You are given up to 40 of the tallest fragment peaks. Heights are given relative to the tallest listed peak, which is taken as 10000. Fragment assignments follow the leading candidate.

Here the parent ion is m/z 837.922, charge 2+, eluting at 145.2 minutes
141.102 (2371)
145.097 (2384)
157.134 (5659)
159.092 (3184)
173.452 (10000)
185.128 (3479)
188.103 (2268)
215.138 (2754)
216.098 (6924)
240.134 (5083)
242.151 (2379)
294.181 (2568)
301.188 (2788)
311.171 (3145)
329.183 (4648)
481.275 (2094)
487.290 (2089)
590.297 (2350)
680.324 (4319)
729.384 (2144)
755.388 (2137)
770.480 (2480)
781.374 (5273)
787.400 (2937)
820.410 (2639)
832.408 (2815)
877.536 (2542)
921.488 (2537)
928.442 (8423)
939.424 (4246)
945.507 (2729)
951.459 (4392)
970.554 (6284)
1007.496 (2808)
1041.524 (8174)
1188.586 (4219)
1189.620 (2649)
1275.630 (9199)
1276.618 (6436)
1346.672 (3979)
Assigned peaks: internal-LA-CO 157.134 | internal-LA 185.128 | a2+ 188.103 | internal-TL 215.138 | b2+ 216.098 | y2+ 294.181 | a3+ 301.188 | b3-H2O+ 311.171 | b3+ 329.183 | y6+ 680.324 | b7-H2O+ 729.384 | y7+ 781.374 | y8+ 928.442 | y9+ 1041.524 | y10+ 1188.586 | y11+ 1275.630 | y12+ 1346.672
Peptide: NTLASFLFTGDDVFK
Certainty: almost certain
Modifications: none
Chemical formula: C78H115N17O24
Intensity explained: 50%
Bonds covered: 9 of 14
Stretches of unproven order: N1-T2, G10-V13, F14-K15

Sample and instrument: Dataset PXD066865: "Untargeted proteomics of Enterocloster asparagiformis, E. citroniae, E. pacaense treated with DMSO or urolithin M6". Anaerobic cultures treated 4 h with 50 µM urolithin M6 or DMSO; cells pelleted, PBS-washed, sonicated in Tris/NaCl lysis buffer with protease inhibitors; soluble proteins analysed by untargeted LC-MS/MS on an Orbitrap Fusion. Protein digestion was performed with trypsin. Instrument of acquisition: Orbitrap Fusion.